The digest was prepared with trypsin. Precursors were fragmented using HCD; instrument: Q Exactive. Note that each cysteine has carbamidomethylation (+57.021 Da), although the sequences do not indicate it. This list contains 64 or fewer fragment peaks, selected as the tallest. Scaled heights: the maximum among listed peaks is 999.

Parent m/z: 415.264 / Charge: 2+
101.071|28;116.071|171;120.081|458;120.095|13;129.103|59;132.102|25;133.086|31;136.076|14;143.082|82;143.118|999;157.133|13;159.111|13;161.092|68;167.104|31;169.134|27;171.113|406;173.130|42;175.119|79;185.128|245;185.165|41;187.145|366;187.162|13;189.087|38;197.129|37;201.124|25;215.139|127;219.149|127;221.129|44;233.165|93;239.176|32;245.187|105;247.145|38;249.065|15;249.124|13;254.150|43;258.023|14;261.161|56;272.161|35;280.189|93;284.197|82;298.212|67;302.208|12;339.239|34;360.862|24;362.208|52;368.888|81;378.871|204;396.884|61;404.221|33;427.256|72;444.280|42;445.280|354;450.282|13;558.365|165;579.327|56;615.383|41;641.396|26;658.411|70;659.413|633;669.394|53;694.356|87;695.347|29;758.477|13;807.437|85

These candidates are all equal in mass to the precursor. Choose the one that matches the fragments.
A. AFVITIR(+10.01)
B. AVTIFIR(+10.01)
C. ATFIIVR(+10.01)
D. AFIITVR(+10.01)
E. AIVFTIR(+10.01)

Candidate B: AVTIFIR(+10.01).

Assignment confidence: 0.99
Fragment assignments: 143.118 is a2; 659.413 is y5; 120.081 is Imm-F; 171.113 is b2; 187.145 is TI-CO internal; 445.280 is y3; 185.128 is y1; 558.365 is y4; 215.139 is TI internal; 233.165 is IF-CO internal; 298.212 is y2; 261.161 is IF internal; 362.208 is TIF internal; 254.150 is b3-H2O; 173.130 is VT-CO internal; 197.129 is TI-H2O internal; 272.161 is b3; 641.396 is y5-H2O; 201.124 is VT internal; 758.477 is y6